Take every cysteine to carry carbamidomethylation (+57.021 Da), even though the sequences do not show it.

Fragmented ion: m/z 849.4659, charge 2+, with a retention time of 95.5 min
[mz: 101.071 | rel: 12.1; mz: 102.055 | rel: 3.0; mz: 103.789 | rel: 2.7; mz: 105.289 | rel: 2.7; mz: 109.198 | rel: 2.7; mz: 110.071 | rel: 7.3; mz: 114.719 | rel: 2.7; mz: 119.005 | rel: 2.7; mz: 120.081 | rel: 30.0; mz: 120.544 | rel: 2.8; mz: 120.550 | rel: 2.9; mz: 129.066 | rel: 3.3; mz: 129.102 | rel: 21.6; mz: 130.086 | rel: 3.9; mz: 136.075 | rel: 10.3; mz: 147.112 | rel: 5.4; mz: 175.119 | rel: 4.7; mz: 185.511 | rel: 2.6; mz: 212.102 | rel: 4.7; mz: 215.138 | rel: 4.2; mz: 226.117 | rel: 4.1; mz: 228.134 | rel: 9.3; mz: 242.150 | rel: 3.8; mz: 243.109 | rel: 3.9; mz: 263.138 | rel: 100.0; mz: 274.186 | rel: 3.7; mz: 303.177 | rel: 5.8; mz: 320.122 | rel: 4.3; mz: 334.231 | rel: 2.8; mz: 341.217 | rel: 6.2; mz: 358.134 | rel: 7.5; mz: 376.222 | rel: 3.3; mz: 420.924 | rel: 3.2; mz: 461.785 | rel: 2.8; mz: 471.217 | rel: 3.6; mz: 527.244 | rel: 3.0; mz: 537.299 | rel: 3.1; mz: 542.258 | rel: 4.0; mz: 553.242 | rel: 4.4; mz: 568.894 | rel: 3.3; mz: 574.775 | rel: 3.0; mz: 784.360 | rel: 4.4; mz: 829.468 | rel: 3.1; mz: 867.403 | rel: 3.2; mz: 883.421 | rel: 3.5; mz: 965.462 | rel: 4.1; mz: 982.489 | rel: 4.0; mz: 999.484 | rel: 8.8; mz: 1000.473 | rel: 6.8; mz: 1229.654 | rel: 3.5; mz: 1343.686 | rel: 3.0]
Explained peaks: {"y2 +PF": 263.138, "y3 +L": 376.222, "b3 +NDQ": 358.134, "b4 +L": 471.217, "b5 +A": 542.258, "b7 +NQ": 784.360, "b8 +V": 883.421, "b9 +V": 982.489, "b9-NH3": 965.462, "internal QV": 228.134, "internal QL": 242.150, "internal NQ": 243.109, "internal VQL": 341.217, "imm(Q)": 101.071, "imm(F)": 120.081}
Rank 1: NDQLANQVVVQLLPF
How sure: 0.99
Modified residues: none
Molecular formula: C77H124N20O23
Calculated monoisotopic mass: 1696.9148 Da
Share of listed intensity explained: 55%
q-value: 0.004
Taxon: Mus musculus
Termini: one end was not made by the enzyme

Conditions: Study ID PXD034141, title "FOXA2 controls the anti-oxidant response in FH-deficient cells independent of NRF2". The material is from Mus musculus. The study examines how loss of fumarate hydratase (Fh1) and fumarate accumulation remodel chromatin and identifies FOXA2 as a regulator of anti-oxidant genes independent of NRF2. FOXA2 interactors were identified by RIME (rapid immunoprecipitation mass spectrometry of endogenous proteins) in Fh1 floxed control and Fh1-deficient mouse cells, with normal IgG pull-downs as controls, in triplicate. The sample: strain: Fh1-/- clone 1 cell line; material: cells; genotype: Fh1 knockout; time: 48 hours culture; extract: RIME immunoprecipitation, on-bead tryptic digest. Peptides were produced with trypsin as the protease. Spectra were recorded on Q Exactive HF using HCD fragmentation.